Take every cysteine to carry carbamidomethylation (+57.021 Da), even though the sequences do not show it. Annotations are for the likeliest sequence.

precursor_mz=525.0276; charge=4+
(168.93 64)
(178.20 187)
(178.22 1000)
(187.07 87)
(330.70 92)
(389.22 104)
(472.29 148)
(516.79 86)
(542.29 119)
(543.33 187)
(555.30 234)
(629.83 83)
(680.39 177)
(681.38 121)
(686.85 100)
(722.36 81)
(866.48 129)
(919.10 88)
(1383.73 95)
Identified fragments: y4 (472.29); y5 (543.33); y6 (680.39); y8 (866.48); y10(2+) (555.30); b2 (187.07); b4 (542.29)
Proposed sequence: GELK[+114.0429]IADFGWSVHAPSLR (0.90)
Mods: a diglycine remnant of ubiquitin on K4
Formula: C95H145N27O27
Monoisotopic mass: 2096.0803 Da
Error: +0.5 ppm
Explained intensity: 34%
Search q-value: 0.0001
From protein: Aurora kinase B (AURKB, Q96GD4)
Protein's organism: Homo sapiens
Neutral mass: 2096.081 Da
Order not shown by the fragments: G1-E2, L3-K4, I5-F8, G9-W10, S11-V12, P15-R18

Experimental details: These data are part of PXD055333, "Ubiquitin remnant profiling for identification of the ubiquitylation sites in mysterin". Species of origin: Homo sapiens. Sample details: strain: HEK293T; material: cells; genotype: mysterin RING finger and RZ finger mutant (H4014N/H4509A) overexpression; extract: K-ε-GG ubiquitin remnant peptide enrichment. Protein digestion was performed with trypsin. Mass spectrometer: Orbitrap Fusion Lumos. Fragmentation method: HCD.